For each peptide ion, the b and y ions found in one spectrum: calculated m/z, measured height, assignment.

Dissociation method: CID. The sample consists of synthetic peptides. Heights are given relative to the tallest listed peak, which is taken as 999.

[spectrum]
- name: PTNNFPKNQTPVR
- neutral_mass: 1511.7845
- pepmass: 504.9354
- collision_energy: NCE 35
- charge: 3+
mz;I;label
175.119;33;y1
186.124;10;y3(2+)
199.108;64;b2
236.648;4;y4(2+)
274.187;8;y2
300.677;4;y5(2+)
313.151;25;b3
357.698;24;y6(2+)
371.240;253;y3
400.208;18;b7(2+)
421.746;39;y7(2+)
427.194;59;b4
457.230;32;b8(2+)
470.272;443;y8(2+)
472.288;212;y4
521.259;13;b9(2+)
543.806;81;y9(2+)
571.783;18;b10(2+)
574.262;158;b5
600.346;219;y5
600.828;219;y10(2+)
620.309;5;b11(2+)
657.849;561;y11(2+)
669.844;13;b12(2+)
671.315;36;b6
708.373;999;y12(2+)
714.389;313;y6
799.410;56;b7
842.484;21;y7
913.453;3;b8
939.537;80;y8
1086.605;4;y9
1142.559;3;b10
1200.648;1;y10

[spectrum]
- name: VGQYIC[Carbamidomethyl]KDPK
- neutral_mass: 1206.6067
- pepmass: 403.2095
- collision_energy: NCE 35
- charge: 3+
mz;I;label
147.113;7;y1
157.097;4;b2
180.100;1;y3(2+)
244.147;350;y4(2+)
244.166;350;y2
285.156;6;b3
324.163;1;y5(2+)
359.193;1;y3
380.705;1;y6(2+)
425.218;2;b7(2+)
448.219;4;b4
462.236;3;y7(2+)
482.731;999;b8(2+)
487.287;1;y4
526.266;16;y8(2+)
554.776;37;y9(2+)
561.303;5;b5
647.318;1;y5
721.334;2;b6
760.402;1;y6
849.429;1;b7
964.456;1;b8

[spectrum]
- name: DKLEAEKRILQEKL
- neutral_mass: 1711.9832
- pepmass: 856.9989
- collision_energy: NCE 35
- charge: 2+
mz;I;label
244.129;12;b2
260.197;39;y2
357.213;56;b3
389.239;59;y3
450.287;11;y7(2+)
486.256;103;b4
514.335;14;y8(2+)
517.298;85;y4
542.311;24;b9(2+)
557.293;55;b5
614.375;92;y10(2+)
630.382;130;y5
686.336;161;b6
727.404;999;b12(2+)
735.438;336;y12(2+)
743.466;313;y6
791.452;443;b13(2+)
799.485;89;y13(2+)
814.430;216;b7